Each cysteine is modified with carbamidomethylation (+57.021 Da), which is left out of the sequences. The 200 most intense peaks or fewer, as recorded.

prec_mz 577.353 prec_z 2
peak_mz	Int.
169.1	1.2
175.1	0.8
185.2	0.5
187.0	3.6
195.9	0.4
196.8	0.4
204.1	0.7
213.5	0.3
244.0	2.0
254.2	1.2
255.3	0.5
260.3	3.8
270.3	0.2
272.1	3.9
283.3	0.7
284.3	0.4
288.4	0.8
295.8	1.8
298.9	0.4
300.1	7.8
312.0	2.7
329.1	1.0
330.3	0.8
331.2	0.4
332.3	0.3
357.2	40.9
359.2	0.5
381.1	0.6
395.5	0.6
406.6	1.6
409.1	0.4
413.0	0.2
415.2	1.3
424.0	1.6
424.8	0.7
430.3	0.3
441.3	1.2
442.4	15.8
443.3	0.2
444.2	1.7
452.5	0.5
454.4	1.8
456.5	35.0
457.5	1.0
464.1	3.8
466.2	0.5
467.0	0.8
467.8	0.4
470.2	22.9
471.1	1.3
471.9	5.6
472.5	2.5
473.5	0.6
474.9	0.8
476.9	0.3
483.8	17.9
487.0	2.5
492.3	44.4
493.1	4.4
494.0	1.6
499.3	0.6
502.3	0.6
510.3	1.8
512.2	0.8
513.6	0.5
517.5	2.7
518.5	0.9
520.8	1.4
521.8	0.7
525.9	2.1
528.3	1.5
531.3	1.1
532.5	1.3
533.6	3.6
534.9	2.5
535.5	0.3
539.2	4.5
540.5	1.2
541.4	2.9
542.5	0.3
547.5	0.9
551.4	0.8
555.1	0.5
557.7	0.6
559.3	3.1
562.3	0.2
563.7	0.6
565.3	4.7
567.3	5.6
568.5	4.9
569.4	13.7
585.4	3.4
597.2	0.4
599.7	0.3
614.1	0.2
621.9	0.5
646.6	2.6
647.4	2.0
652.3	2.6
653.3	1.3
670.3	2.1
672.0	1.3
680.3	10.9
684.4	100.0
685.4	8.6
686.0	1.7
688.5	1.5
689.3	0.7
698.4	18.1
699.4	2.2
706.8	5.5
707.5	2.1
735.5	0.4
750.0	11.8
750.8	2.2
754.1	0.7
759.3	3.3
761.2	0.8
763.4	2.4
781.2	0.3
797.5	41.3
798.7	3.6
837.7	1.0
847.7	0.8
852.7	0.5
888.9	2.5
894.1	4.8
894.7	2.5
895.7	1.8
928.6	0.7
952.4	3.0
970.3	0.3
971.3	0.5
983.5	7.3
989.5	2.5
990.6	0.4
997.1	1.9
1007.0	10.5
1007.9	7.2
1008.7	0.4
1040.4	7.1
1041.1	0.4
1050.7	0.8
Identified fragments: 260.3 [y2]; 357.2 [b3]; 442.4 [a4]; 456.5 [y4]; 457.5 [y4 M+1]; 470.2 [b4]; 471.1 [b4 M+1]; 492.3 [y8^2]; 567.3 [b5-H2O]; 569.4 [y5]; 585.4 [b5]; 680.3 [b6-H2O]; 684.4 [y6]; 685.4 [y6 M+1]; 698.4 [b6]; 699.4 [b6 M+1]; 797.5 [y7]; 894.7 [b8]; 895.7 [b8 M+1]; 983.5 [y8]; 989.5 [b9-H2O]; 990.6 [b9-H2O M+1]
Peptide call: LGWIDIPVLK
Confidence: 99%
Modified residues: none
Elemental formula: C57H92N12O13
Explained intensity: 63%
Cleavages seen: 6 of 9
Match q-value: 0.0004
Species: Acetobacterium wieringae
Neutral mass: 1152.691 Da

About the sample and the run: Species listed for the study: Acetobacterium wieringae and Anaerotignum neopropionicum DSM 3847. Conditions of this sample: strain: Acetobacterium wieringae strain JM + Anaerotignum neopropionicum DSM 3847; material: cell pellet; treatment: carbon monoxide with 20 mM acetate; medium: basal medium with 1 mM formate, 0.1 g/L yeast extract, 20 mM acetate, CO/N2/CO2 (50:30:20) headspace; time: day 15; extract: SDS lysate, in-gel trypsin digest; fraction: gel slice 2. The digest was prepared with trypsin. Note that the data were acquired on LTQ Orbitrap with CID fragmentation. MS2 resolution: low (0.5 m/z tolerance).